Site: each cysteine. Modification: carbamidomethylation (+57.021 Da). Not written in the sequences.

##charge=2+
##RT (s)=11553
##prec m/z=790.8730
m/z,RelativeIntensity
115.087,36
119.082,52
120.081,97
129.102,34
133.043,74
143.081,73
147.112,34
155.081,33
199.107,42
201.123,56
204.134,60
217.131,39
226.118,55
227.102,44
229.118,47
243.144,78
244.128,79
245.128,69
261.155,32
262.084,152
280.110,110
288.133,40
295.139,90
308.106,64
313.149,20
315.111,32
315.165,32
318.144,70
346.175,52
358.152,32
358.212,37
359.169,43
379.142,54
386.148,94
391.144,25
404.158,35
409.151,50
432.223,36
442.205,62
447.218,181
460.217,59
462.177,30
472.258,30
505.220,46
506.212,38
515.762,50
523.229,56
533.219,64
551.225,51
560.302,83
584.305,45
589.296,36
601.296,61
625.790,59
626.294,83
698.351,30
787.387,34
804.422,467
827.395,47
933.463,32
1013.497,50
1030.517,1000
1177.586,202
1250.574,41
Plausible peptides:
  AATCFPEPFINEGK (prob. 99%)
PTMs: only the fixed ones
Formula: C71H105N17O22S
Theoretical neutral mass: 1579.7341 Da
Species: Homo sapiens
Measured neutral mass: 1579.731 Da
Residues the ladder does not order: P8-F9, N11-E12
Annotated peaks: 1030.52 is y9, 804.42 is y7, 1177.59 is y10, 447.22 is y4, 262.08 is int. TC, 280.11 is int. CF-CO, 120.08 is imm F, 386.15 is b4-H2O, 560.30 is y5, 244.13 is b3, 133.04 is imm C(cam), 143.08 is b2, 245.13 is int. FP, 533.22 is b5-H2O, 308.11 is int. CF, 601.30 is int. PFINE, 204.13 is y2, 523.23 is a5, 226.12 is b3-H2O, 551.23 is b5, 515.76 is y9²⁺, 409.15 is int. TCF, 1013.50 is y9-NH3, 584.31 is int. PEPFI, 227.10 is int. PE, 199.11 is int. PE-CO, 217.13 is int. FP-CO, 358.21 is int. PFI, 589.30 is y10²⁺, 115.09 is a2, 404.16 is b4, 129.10 is y1-H2O, 147.11 is y1, 315.17 is y3-H2O, 933.46 is y8, 698.35 is int. PEPFIN, 391.14 is int. TCF-H2O

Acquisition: organism=Homo sapiens. Sample details: strain: K562; treatment: none (nuclear proteome); extract: nuclear extract, FASP digest; method: label-free, SAX fractionation; fraction: SAX pH 11. Fragmentation was carried out by HCD.